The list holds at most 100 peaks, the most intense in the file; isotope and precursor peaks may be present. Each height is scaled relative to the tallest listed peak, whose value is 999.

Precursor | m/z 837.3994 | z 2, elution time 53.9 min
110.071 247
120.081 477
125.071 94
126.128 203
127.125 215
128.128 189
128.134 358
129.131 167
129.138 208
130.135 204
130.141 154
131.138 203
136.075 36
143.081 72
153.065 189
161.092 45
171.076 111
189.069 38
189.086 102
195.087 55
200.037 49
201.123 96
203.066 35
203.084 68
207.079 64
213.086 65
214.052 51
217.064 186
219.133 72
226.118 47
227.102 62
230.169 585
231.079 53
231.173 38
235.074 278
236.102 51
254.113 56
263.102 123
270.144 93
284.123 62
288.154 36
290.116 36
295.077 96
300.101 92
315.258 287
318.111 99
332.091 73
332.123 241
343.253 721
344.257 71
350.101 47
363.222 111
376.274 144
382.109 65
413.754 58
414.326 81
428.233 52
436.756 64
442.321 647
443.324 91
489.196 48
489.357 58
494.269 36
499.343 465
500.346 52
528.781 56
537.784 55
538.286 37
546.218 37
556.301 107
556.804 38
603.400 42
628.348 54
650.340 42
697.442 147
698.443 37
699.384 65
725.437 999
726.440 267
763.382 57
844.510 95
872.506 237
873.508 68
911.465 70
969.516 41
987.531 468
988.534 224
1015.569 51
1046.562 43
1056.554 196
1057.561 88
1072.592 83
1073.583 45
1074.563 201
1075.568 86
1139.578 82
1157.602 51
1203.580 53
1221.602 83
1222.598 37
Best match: (+229.16)-IVGPEFDSM(+15.99)M(+15.99)STV - 99%
Elemental formula: C69[13C]4H117N14[15N]O25S2 | Precursor error: -2.9 ppm | Intensity explained: 77% | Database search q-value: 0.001 | From protein: Signal transducer and activator of transcription 1 (Stat1, P42225) | Observed mass: 1672.784 Da | Order not shown by the fragments: P4-E5, M10-S11, T12-V13
Marked peaks:
120.081: immonium F
126.128: reporter ion
127.125: reporter ion
128.128: reporter ion
128.134: reporter ion
129.131: reporter ion
129.138: reporter ion
130.135: reporter ion
130.141: reporter ion
131.138: reporter ion
161.092: internal ST-CO
171.076: internal ST-H2O
189.086: internal ST
201.123: y2-H2O
203.066: internal DS
207.079: internal SM(+15.99)-CO
217.064: internal SM(+15.99)-H2O
219.133: y2
227.102: internal PE
230.169: intact tag
231.173: intact tag iso1
235.074: internal SM(+15.99)
263.102: internal FD
284.123: internal GPE
288.154: y3-H2O
295.077: internal M(+15.99)M(+15.99)
315.258: a1
332.091: internal DSM(+15.99)-H2O
343.253: b1
344.257: b1 iso1
350.101: internal DSM(+15.99)
382.109: internal SM(+15.99)M(+15.99)
414.326: a2
442.321: b2
443.324: b2 iso1
489.196: internal PEFD
499.343: b3
500.346: b3 iso1
697.442: a5
698.443: a5 iso1
725.437: b5
726.440: b5 iso1
844.510: a6
872.506: b6
873.508: b6 iso1
969.516: b7-H2O
987.531: b7
988.534: b7 iso1
1046.562: a8
1056.554: b8-H2O
1057.561: b8-H2O iso1
1074.563: b8
1075.568: b8 iso1
1157.602: b9-CH4SO
1203.580: b9-H2O
1221.602: b9
1222.598: b9 iso1

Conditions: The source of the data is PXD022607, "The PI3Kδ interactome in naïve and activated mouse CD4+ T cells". Species sampled: Mus musculus. Sample conditions: material: CD4+ T cell blasts; extract: streptavidin affinity purification; mixed: p110δ-AviTag vs control pull-down, unstimulated vs TCR-stimulated. Peptides were generated by digestion with trypsin. Note that the data were acquired on Q Exactive Plus with HCD fragmentation.